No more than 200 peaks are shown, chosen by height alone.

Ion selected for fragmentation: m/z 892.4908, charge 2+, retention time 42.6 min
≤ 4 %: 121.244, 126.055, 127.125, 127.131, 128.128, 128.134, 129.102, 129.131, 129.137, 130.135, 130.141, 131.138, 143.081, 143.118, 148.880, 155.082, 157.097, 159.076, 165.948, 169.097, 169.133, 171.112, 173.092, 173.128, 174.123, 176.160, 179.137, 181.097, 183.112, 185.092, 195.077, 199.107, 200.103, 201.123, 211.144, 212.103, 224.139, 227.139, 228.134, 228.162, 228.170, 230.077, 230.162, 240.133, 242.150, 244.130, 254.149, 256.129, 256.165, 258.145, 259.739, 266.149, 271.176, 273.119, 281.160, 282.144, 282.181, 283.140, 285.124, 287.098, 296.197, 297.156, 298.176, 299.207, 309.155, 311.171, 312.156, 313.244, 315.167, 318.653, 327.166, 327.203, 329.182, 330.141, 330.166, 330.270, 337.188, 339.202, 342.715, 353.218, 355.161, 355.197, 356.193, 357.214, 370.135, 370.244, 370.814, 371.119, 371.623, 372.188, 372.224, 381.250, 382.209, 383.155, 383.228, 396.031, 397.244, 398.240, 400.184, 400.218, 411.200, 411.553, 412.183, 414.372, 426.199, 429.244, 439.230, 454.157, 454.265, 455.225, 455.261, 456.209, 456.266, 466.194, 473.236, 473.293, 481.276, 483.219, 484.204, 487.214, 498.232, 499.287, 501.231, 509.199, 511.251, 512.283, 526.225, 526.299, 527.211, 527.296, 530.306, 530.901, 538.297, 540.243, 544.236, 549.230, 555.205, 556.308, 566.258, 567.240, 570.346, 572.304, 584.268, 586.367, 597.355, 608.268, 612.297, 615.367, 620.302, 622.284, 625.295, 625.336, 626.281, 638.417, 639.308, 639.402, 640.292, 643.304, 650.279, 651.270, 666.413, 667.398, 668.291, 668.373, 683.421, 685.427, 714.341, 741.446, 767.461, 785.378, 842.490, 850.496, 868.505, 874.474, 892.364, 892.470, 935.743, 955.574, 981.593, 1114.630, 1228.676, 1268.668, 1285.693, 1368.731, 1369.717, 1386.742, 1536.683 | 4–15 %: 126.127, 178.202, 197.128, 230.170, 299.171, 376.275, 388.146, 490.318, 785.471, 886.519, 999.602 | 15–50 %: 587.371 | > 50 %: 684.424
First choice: AAVGVTGNDITTPPNK(+229.16)
How sure: 99%
Formula: C74[13C]4H131N20[15N]O26
Calculated monoisotopic mass: 1782.9679 Da
Bond coverage: 14 of 15
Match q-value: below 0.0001
From protein: Microtubule-associated protein 4 (Map4, P27546)
Residues: 647-662
Protein's organism: Mus musculus
Neutral mass: 1782.967 Da
Residues the ladder does not order: none
Interpreted peaks: 376.28 [y(1)] | 490.32 [y(2)] | 587.37 [y(3)] | 684.42 [y(4)] | 785.47 [y(5)] | 886.52 [y(6)] | 999.60 [y(7)] | 1114.63 [y(8)] | 1228.68 [y(9)] | 1285.69 [y(10)] | 1386.74 [y(11)] | 143.08 [b(2)] | 242.15 [b(3)] | 299.17 [b(4)] | 398.24 [b(5)] | 499.29 [b(6)] | 556.31 [b(7)] | 785.38 [b(9)] | 473.29 [y(2)-NH3] | 570.35 [y(3)-NH3] | 666.41 [y(4)-H2O] | 667.40 [y(4)-NH3] | 767.46 [y(5)-H2O] | 868.51 [y(6)-H2O] | 981.59 [y(7)-H2O] | 1268.67 [y(10)-NH3] | 1368.73 [y(11)-H2O] | 1369.72 [y(11)-NH3] | 224.14 [b(3)-H2O] | 281.16 [b(4)-H2O] | 481.28 [b(6)-H2O] | 538.30 [b(7)-H2O] | 271.18 [a(4)] | 370.24 [a(5)] | 129.10 [VG-CO internal] | 143.12 [AV-CO internal] | 157.10 [VG internal] | 159.08 [TG internal] | 171.11 [AV internal] | 173.13 [VT-CO internal] | 181.10 [TP-H2O internal] | 183.11 [VT-H2O internal] | 199.11 [TP internal] | 201.12 [VT internal] | 212.10 [PN internal] | 228.13 [AVG internal] | 230.08 [ND internal] | 240.13 [GVT-H2O internal] | 256.17 [VGV internal] | 258.15 [GVT internal] | 273.12 [TGN internal] | 287.10 [GND internal] | 309.16 [PPN internal] | 312.16 [DIT-H2O internal] | 315.17 [GVTG internal] | 327.20 [AVGV internal] | 330.17 [DIT internal] | 357.21 [VGVT internal] | 372.19 [VTGN internal] | 388.15 [TGND internal] | 400.18 [GNDI internal] | 230.17 [cleaved tag] | 126.13 [reporter ion] | 127.13 [reporter ion] | 127.13 [reporter ion] | 128.13 [reporter ion] | 128.13 [reporter ion] | 129.13 [reporter ion] | 129.14 [reporter ion] | 130.14 [reporter ion] | 130.14 [reporter ion] | 131.14 [reporter ion] | 685.43 [y(4) 13C]

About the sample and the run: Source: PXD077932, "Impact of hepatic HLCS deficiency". The biological source of the sample is Mus musculus. Experimental condition: run type: fraction series; material: liver; genotype: Hlcs floxed; time: 24 h fasted; tmt mix: eGFP-injected control and iCre-injected Hlcs liver knockout; fraction: 21. The protein sample was treated with trypsin for digestion. Mass spectrometer Orbitrap Fusion Lumos, fragmentation HCD.